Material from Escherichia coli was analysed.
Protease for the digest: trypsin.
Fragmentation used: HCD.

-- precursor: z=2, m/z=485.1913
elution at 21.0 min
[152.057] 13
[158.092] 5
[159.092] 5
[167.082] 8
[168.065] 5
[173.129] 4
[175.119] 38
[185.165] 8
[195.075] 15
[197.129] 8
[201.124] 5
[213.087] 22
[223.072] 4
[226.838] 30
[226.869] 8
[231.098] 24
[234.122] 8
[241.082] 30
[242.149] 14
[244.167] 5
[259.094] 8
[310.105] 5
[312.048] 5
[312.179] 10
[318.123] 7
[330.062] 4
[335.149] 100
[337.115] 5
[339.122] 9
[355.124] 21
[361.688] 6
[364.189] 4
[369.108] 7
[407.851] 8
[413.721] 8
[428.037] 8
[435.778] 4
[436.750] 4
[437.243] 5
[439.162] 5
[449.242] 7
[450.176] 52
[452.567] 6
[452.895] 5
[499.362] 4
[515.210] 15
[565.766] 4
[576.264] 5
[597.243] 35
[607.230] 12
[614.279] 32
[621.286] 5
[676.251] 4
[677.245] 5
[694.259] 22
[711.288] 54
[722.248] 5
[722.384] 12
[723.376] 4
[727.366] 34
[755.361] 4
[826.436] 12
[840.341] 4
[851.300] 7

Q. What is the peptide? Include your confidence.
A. EENFDC(cam)R
P(correct): 99%

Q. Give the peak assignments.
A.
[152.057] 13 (?)
[158.092] 5 (y1-NH3)
[159.092] 5 (?)
[167.082] 8 (?)
[168.065] 5 (?)
[173.129] 4 (?)
[175.119] 38 (y1)
[185.165] 8 (?)
[195.075] 15 (?)
[197.129] 8 (?)
[201.124] 5 (?)
[213.087] 22 (?)
[223.072] 4 (?)
[226.838] 30 (?)
[226.869] 8 (?)
[231.098] 24 (a2)
[234.122] 8 (?)
[241.082] 30 (b2-H2O)
[242.149] 14 (?)
[244.167] 5 (?)
[259.094] 8 (b2)
[310.105] 5 (?)
[312.048] 5 (?)
[312.179] 10 (?)
[318.123] 7 (y2-NH3)
[330.062] 4 (?)
[335.149] 100 (y2)
[337.115] 5 (?)
[339.122] 9 (?)
[355.124] 21 (b3-H2O)
[361.688] 6 (?)
[364.189] 4 (?)
[369.108] 7 (?)
[407.851] 8 (?)
[413.721] 8 (?)
[428.037] 8 (?)
[435.778] 4 (?)
[436.750] 4 (?)
[437.243] 5 (?)
[439.162] 5 (?)
[449.242] 7 (?)
[450.176] 52 (y3)
[452.567] 6 (?)
[452.895] 5 (?)
[499.362] 4 (?)
[515.210] 15 (?)
[565.766] 4 (?)
[576.264] 5 (?)
[597.243] 35 (y4)
[607.230] 12 (?)
[614.279] 32 (?)
[621.286] 5 (?)
[676.251] 4 (?)
[677.245] 5 (?)
[694.259] 22 (y5-NH3)
[711.288] 54 (y5)
[722.248] 5 (?)
[722.384] 12 (?)
[723.376] 4 (?)
[727.366] 34 (?)
[755.361] 4 (?)
[826.436] 12 (?)
[840.341] 4 (?)
[851.300] 7 (?)

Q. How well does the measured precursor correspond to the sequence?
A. Expected m/z 485.1902; deviation +2.3 ppm.

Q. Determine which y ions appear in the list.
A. y1, y2, y3, y4 and y5.

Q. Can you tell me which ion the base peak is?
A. mz=335.149; ion=y2; description=the last 2 residues (CR), charge 1+